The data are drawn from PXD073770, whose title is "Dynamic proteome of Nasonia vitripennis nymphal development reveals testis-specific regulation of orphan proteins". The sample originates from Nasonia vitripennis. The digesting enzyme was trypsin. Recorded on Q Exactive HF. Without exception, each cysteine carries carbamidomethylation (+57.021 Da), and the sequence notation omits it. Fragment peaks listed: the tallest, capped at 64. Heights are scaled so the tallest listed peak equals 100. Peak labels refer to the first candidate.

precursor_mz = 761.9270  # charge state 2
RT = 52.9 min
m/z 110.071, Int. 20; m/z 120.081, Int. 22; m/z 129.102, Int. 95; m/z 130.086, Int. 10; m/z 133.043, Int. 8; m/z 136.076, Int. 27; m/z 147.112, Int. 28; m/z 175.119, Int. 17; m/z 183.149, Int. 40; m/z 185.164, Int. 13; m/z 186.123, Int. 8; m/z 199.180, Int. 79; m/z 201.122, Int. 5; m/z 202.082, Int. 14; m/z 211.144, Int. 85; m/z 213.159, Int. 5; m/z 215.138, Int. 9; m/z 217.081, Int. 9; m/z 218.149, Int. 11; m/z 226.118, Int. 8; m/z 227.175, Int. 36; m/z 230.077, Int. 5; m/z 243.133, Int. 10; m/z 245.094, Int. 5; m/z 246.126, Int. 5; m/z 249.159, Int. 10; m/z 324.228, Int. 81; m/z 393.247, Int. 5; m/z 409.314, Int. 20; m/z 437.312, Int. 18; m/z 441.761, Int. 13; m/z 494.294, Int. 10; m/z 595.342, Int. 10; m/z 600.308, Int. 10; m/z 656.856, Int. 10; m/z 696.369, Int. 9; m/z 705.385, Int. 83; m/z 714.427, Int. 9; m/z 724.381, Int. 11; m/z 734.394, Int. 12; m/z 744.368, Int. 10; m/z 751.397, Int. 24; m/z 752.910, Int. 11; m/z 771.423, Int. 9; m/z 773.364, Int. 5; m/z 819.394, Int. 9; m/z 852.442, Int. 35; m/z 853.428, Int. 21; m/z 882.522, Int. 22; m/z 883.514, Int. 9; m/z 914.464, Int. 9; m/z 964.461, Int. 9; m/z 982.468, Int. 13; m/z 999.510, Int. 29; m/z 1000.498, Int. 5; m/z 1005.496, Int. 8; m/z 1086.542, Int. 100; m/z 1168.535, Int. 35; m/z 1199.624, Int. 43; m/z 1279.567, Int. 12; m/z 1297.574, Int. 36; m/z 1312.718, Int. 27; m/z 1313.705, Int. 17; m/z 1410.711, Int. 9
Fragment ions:
immonium F 120.081
y1-H2O 129.102
y1-NH3 130.086
y1 147.112
a2 183.149
int(GK) 186.123
int(IS) 201.122
b2 211.144
b3 324.228
a4 409.314
b4 437.312
y13^2 656.856
y14^2 705.385
y8 751.397
y9 852.442
y10 999.510
y11 1086.542
y12 1199.624
y13 1312.718
Best match: IPLISFTGSTSSGKK
Probability correct: 99%
Error: -0.5 ppm
Cleavages seen: 8 of 14
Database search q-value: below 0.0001
Probably mixed in: LLEGEEEETYLAK [z=2] - y2 218.149, b2 227.175, y4 494.294, y5 595.342, y6 724.381, y7 853.428, y8 982.468, y10 1168.535, y11 1297.574